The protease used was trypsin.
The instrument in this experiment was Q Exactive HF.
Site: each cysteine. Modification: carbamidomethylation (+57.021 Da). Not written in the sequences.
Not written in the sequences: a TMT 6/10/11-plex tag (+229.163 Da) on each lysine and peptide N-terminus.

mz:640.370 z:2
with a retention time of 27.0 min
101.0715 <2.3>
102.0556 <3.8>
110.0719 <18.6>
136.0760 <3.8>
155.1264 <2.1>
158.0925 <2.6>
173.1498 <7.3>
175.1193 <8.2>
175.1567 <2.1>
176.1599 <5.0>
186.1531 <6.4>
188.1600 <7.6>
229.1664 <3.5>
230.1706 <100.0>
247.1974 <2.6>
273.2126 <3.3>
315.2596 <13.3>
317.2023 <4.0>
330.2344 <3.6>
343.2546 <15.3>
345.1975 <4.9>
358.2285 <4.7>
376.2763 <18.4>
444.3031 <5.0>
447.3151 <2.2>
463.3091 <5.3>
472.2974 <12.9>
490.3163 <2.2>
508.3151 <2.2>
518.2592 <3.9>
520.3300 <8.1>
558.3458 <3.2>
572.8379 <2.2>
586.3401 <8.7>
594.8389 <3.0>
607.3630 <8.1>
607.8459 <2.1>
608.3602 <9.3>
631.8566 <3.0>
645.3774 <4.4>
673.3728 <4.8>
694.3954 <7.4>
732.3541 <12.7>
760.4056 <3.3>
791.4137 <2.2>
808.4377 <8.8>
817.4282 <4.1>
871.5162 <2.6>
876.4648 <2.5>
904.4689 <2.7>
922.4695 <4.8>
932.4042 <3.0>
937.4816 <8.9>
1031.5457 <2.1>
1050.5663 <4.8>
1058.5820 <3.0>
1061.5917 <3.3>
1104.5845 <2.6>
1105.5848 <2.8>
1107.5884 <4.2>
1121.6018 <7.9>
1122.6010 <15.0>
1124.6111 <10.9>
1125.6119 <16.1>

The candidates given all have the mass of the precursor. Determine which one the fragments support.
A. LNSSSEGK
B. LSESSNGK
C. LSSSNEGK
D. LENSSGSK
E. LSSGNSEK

D (LENSSGSK). Matched fragment ions of the b and y series: 4 for A, 4 for B, 4 for C, 13 for D and 4 for E.

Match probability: 0.99
Fragment annotation: 102.06 -> imm E, 230.17 -> whole tag, 315.26 -> a1, 343.25 -> b1, 376.28 -> y1, 444.30 -> a2, 463.31 -> y2, 472.30 -> b2, 520.33 -> y3, 558.35 -> a3, 586.34 -> b3, 607.36 -> y4, 631.86 -> parent-NH3 2+, 645.38 -> a4, 673.37 -> b4, 694.40 -> y5, 760.41 -> b5, 791.41 -> y6-NH3, 808.44 -> y6, 817.43 -> b6, 937.48 -> y7